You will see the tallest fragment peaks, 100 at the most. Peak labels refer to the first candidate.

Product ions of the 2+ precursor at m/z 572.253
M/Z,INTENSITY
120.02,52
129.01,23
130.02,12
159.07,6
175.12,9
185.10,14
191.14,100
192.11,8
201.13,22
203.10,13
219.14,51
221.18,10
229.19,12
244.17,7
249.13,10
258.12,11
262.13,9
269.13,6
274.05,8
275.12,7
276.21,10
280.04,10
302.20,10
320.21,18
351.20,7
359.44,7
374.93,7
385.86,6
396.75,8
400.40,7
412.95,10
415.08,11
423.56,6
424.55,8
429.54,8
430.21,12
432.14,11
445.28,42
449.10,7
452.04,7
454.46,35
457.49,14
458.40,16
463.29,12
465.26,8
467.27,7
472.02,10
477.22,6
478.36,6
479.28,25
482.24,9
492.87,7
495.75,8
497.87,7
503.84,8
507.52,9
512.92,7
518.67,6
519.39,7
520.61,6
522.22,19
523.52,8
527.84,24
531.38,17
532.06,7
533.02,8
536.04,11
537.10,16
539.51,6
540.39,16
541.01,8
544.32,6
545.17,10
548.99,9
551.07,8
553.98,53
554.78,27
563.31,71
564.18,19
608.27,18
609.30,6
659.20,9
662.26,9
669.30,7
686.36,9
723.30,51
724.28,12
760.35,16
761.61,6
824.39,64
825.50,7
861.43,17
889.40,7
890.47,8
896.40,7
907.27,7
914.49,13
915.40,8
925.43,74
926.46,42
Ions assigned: y_4 479.28 | y_5 +E 608.27 | y_6 +D 723.30 | y_7 +T 824.39 | y_7++ 412.95 | y_8 +T 925.43 | y_8++ 463.29 | b_2 +AF 219.14 | b_3 +T 320.21 | b_2-H2O 201.13 | b_3-H2O 302.20 | a_2 191.14 | prec-H2O++ 563.31 | imm(F) 120.02 | y_5 isotope 609.30 | y_6 isotope 724.28 | y_7 isotope 825.50 | y_8 isotope 926.46
Possible peptides:
1. AFTTDEGM[Oxidation]QK, probability 0.99
Mods: oxidation on M8; Theoretical neutral mass: 1142.4914 Da; Share of listed intensity explained: 41%; Bond coverage: 5 of 9; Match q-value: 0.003; Observed mass: 1142.491 Da

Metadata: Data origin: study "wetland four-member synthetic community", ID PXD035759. The sample: organism: Ruminiclostridium cellulolyticum + Desulfovibrio vulgaris + Methanospirillum hungatei + Methanosaeta concilii; strain: H10 + Hildenborough + JF-1 + GP6; material: cells (quad-culture cell pellet); medium: modified VM medium with 10 g/L cellulose. The digesting enzyme was trypsin. Instrument: LTQ Orbitrap Elite (fragmentation by HCD). Fragment masses are of low resolution, good to about 0.5 m/z.